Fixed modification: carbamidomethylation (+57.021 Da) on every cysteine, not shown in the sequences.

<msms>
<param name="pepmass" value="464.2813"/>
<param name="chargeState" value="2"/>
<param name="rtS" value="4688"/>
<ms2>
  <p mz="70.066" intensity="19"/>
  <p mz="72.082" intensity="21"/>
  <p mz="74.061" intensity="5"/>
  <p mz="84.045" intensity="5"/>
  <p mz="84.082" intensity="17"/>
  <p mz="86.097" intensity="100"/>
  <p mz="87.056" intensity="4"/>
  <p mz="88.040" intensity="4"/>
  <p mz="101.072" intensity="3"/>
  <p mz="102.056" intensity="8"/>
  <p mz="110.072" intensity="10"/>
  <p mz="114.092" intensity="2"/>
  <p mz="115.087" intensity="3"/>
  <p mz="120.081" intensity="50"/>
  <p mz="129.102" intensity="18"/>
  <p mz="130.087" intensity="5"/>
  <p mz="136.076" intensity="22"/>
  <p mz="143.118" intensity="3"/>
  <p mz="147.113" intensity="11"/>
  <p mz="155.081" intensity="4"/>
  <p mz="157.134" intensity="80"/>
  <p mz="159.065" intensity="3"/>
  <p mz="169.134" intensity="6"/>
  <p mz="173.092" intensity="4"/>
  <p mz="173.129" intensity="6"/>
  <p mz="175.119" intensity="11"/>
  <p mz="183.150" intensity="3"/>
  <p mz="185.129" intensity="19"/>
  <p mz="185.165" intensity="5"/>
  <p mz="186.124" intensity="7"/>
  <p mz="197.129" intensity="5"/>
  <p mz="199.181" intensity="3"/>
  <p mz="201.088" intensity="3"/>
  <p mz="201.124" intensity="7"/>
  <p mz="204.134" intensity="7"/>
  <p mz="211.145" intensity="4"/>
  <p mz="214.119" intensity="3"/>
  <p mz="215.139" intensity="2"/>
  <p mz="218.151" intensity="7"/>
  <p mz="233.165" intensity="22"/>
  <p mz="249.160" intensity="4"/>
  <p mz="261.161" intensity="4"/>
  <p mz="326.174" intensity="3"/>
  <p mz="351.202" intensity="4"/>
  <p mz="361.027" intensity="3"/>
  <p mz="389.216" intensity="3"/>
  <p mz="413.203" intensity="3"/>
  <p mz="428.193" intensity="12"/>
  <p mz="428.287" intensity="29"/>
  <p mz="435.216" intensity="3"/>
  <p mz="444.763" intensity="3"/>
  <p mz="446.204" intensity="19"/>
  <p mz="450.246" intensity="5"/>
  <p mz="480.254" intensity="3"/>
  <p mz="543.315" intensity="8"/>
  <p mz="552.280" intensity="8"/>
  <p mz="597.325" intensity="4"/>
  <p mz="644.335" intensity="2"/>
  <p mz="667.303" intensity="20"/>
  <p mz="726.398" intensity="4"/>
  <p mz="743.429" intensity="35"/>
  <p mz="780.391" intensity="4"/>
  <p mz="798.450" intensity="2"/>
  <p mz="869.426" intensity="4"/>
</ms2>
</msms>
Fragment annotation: y1 147.113, y2 218.151, y4 428.287, y5 543.315, y7 743.429, b2 185.129, b6 597.325, y1-H2O 129.102, y1-NH3 130.087, y2-NH3 201.124, y7-NH3 726.398, a2 157.134, int(PI-CO) 183.150, int(PI) 211.145, int(IDP) 326.174, int(SIDP) 413.203, imm. P 70.066, imm. K-NH3 84.082, imm. L/I 86.097, imm. D 88.040
Candidate sequences:
- AISIDPIAK (0.99)
Formula: C42H74N10O13 | Bonds covered: 6 of 8 | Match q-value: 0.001 | Order taken from the database: A1-I2, S3-I4

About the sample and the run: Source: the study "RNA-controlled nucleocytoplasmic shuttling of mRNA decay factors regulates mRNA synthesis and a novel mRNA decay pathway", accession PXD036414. Sample from Saccharomyces cerevisiae. Experimental condition: treatment: anti-FLAG pull-down (bait Xrn1-FLAG); extract: SDS-PAGE in-gel tryptic digest. Peptides were produced with trypsin as the protease. Spectra from Q Exactive, fragmentation method HCD.